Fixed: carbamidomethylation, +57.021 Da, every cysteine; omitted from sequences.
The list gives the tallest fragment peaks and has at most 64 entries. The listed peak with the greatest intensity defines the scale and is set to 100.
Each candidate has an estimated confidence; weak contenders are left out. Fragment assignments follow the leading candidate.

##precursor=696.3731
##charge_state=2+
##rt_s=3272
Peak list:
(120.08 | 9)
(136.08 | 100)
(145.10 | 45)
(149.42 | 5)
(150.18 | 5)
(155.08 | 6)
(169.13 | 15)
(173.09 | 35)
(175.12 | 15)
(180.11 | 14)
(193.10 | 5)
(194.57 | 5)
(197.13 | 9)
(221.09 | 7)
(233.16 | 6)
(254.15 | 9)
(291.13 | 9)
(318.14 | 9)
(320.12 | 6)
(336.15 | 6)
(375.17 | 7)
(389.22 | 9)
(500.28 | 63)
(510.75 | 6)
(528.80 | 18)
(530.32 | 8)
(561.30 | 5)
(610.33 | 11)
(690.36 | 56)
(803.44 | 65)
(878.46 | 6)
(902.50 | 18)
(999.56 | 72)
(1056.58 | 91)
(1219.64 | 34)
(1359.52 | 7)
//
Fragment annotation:
y1 175.12
y4 530.32
y5 690.36
y6 803.44
y7 902.50
y8 999.56
y8++ 500.28
y9 1056.58
y9++ 528.80
y10 1219.64
y10++ 610.33
b2 173.09
b3 336.15
b2-H2O 155.08
b3-H2O 318.14
b4-H2O 375.17
a2 145.10
int PV-CO 169.13
int YG-CO 193.10
int PV 197.13
int YG 221.09
int GPV 254.15
Y immonium 136.08
Assignment: TAYGPVICELLR
Certainty: very strong, 99%
Modified residues: only the fixed ones
Chemical formula: C62H102N16O18S
Matched intensity: 88%
Protein match: SEC7 domain-containing protein (agef-1, G5EFH7)
Protein positions: 1511-1522
Taxon: Caenorhabditis elegans

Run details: Sample from Caenorhabditis elegans. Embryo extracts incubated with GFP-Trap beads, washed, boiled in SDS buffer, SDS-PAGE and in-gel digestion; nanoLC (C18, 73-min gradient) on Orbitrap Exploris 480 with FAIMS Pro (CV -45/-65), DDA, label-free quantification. Sample conditions: material: embryos; treatment: heat stress (26 °C); extract: GFP-Trap immunoprecipitation. Protease for the digest: trypsin. The fragmentation method was HCD, and the measurements were made on Orbitrap Exploris 480.